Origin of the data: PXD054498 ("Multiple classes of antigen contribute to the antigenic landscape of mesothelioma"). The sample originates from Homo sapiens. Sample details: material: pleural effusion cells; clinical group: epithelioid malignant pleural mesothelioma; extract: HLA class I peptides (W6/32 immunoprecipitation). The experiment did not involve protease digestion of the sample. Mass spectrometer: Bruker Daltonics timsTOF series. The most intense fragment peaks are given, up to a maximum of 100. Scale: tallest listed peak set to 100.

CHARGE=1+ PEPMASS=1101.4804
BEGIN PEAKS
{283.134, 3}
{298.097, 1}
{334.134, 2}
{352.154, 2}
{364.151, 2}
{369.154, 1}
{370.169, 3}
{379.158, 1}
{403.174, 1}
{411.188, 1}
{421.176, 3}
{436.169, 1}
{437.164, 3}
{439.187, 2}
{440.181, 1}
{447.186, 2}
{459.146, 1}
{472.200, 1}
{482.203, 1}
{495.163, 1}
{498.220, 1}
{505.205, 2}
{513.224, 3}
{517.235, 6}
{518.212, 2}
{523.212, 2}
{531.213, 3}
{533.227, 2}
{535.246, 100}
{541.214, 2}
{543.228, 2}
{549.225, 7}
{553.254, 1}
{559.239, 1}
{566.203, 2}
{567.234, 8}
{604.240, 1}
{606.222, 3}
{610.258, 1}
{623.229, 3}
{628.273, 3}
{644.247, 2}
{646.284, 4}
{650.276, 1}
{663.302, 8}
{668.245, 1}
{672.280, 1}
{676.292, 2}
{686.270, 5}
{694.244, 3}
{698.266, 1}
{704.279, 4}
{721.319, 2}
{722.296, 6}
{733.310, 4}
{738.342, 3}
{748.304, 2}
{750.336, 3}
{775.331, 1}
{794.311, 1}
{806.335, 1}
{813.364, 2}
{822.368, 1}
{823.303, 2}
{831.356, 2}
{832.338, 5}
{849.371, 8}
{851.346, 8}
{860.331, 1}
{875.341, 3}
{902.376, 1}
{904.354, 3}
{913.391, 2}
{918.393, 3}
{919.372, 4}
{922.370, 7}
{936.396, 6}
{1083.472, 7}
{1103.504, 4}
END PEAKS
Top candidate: STYSQPGQSF (very high)
Modifications: none
Molecular formula: C48H68N12O18
Theoretical neutral mass: 1100.4775 Da
Bonds covered: 7 of 9
Neutral mass: 1100.473 Da
Stretches of unproven order: S1-T2, P6-G7
Explained peaks: 535.246: y5, 849.371: b8, 567.234: b5, 663.302: y6, 549.225: b5-H2O, 1083.472: prec-H2O, 517.235: y5-H2O, 936.396: b9, 832.338: b8-NH3, 704.279: b7-NH3, 919.372: b9-NH3, 646.284: b6-H2O, 733.310: y7-NH3, 370.169: int(SQPG), 750.336: y7, 283.134: int(QPG), 918.393: b9-H2O, 439.187: b4, 721.319: b7, 352.154: b3, 913.391: y8, 518.212: y5-NH3, 831.356: b8-H2O, 379.158: int(YSQ), 411.188: a4